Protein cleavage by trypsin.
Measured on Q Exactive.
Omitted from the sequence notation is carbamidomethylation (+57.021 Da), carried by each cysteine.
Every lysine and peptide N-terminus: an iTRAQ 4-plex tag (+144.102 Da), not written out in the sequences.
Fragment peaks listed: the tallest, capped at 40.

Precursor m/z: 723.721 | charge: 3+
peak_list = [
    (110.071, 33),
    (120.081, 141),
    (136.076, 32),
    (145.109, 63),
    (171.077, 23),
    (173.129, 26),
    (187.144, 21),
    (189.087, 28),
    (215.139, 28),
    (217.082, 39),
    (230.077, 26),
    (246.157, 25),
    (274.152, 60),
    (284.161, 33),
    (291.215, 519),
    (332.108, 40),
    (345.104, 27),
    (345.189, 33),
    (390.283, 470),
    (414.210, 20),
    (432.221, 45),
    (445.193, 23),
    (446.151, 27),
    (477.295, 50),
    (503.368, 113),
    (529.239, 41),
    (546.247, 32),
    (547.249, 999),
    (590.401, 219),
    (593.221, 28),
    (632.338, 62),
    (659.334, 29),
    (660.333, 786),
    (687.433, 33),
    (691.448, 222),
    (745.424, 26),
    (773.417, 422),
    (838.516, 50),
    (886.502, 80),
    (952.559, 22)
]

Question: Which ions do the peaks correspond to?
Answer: 291.215 [y1] | 390.283 [y2] | 503.368 [y3] | 590.401 [y4] | 691.448 [y5] | 838.516 [y6] | 952.559 [y7] | 274.152 [b1] | 345.189 [b2] | 432.221 [b3] | 547.249 [b4] | 660.333 [b5] | 773.417 [b6] | 886.502 [b7] | 414.210 [b3-H2O] | 529.239 [b4-H2O] | 246.157 [a1] | 632.338 [a5] | 745.424 [a6] | 171.077 [internal TS-H2O] | 187.144 [internal LT-CO] | 189.087 [internal TS] | 215.139 [internal LT] | 217.082 [internal TD] | 230.077 [internal DN] | 332.108 [internal TDD] | 345.104 [internal DDN] | 445.193 [internal LTDD] | 446.151 [internal TDDN] | 120.081 [Imm-F] | 145.109 [intact tag]

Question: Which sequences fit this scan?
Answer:
1. EASDIILTDDNFTSIVK [99%]

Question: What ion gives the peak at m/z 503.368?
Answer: The m/z 503.368 peak is y3, meaning the last 3 residues (IVK), charge 1+.

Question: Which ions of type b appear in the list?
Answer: b1, b2, b3, b4, b5, b6 and b7.

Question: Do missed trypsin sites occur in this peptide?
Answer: No missed cleavages.

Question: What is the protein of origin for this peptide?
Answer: Plasma membrane calcium-transporting ATPase 4 (Atp2b4, Q6Q477), residues 813 to 829 (other genes whose proteins hold it: 2).